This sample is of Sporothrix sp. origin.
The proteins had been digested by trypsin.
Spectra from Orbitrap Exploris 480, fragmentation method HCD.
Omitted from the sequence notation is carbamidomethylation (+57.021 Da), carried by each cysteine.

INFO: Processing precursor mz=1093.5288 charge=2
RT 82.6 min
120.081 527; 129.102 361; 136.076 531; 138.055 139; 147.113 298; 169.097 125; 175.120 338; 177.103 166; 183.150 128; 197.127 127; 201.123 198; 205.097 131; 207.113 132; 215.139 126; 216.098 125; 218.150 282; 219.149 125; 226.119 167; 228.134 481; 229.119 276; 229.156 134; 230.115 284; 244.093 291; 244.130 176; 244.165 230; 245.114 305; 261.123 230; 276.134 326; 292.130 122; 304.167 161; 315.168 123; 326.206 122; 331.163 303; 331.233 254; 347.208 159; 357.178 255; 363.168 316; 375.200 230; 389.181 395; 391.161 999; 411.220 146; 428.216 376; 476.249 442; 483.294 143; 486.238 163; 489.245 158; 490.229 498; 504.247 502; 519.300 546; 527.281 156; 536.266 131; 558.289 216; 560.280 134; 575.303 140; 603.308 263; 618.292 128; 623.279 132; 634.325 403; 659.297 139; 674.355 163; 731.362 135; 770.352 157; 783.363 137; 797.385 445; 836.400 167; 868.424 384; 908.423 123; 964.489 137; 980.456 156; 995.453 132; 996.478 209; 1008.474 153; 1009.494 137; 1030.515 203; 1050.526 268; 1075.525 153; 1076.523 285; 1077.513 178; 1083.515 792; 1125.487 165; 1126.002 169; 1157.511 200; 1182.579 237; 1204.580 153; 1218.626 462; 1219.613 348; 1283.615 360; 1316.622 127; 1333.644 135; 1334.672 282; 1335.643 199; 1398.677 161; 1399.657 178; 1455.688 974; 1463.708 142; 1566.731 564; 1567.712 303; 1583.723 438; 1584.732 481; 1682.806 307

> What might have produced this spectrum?
1) IDAGFVQGDTVSQAYDGMIAK [high]

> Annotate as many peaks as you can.
120.08 [immonium F] | 129.10 [y1-H2O] | 136.08 [immonium Y] | 147.11 [y1] | 201.12 [a2] | 218.15 [y2] | 229.12 [b2] | 244.09 [internal DAG] | 276.13 [internal AGF] | 304.17 [internal GFV] | 315.17 [internal VSQ] | 331.23 [y3] | 357.18 [b4] | 363.17 [internal QAY] | 375.20 [internal FVQ] | 391.16 [internal DAGF] | 476.25 [a5] | 486.24 [b5-H2O] | 504.25 [b5] | 519.30 [y5] | 603.31 [b6] | 634.33 [y6] | 731.36 [b7] | 783.36 [y15-H2O^2] | 797.39 [y7] | 868.42 [y8] | 996.48 [y9] | 1083.52 [y10] | 1182.58 [y11] | 1283.62 [y12] | 1398.68 [y13] | 1455.69 [y14] | 1566.73 [y15-NH3] | 1583.72 [y15] | 1584.73 [y15 13C] | 1682.81 [y16]

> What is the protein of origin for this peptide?
3-methylcrotonyl-CoA carboxylase alpha subunit (SEPCBS57363_002324, A0ABP0DF88, Sporothrix epigloea), residues 422 to 442; it is shared, with other genes numbering 1.

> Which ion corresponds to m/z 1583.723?
m/z 1583.723 is due to y15, that is, the last 15 residues (QGDTVSQAYDGMIAK), charge 1+.

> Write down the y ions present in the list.
y1, y2, y3, y5, y6, y7, y8, y9, y10, y11, y12, y13, y14, y15 and y16.